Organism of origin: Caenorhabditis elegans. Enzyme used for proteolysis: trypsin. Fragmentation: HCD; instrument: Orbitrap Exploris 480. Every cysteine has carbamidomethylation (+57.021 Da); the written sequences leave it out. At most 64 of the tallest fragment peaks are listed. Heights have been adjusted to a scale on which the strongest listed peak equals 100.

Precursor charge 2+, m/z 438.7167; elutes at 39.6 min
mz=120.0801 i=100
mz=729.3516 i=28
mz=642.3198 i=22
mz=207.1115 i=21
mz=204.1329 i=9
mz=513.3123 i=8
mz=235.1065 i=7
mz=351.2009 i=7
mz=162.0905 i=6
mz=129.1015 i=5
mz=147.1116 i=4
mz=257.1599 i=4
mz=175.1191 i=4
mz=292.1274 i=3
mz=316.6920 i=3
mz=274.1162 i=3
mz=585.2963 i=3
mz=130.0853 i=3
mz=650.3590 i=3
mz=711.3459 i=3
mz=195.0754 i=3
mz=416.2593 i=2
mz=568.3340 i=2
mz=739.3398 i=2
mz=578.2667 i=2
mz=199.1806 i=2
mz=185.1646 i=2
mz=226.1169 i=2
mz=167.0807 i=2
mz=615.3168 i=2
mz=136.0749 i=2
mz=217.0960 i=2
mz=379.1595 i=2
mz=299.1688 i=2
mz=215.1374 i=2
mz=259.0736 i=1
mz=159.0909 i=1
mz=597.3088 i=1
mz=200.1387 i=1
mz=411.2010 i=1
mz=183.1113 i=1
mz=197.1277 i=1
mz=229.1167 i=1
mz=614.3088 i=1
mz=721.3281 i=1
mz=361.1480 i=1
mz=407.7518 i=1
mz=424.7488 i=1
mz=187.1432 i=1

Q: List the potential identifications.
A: FSGFSFGK, confident

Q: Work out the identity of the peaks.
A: 120.08: imm. F; 129.10: y1-H2O; 130.09: y1-NH3; 147.11: y1; 204.13: y2; 207.11: a2; 217.10: b2-H2O; 235.11: b2; 274.12: b3-H2O; 292.13: b3; 351.20: y3; 379.16: int(SGFS); 585.30: y5; 642.32: y6; 711.35: y7-H2O; 729.35: y7

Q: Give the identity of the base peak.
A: The ion at m/z 120.0801 is imm. F, corresponding to the immonium ion of phenylalanine.

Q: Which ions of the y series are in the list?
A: y1, y2, y3, y5, y6 and y7.

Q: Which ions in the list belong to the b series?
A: b2 and b3.

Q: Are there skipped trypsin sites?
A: The peptide contains none.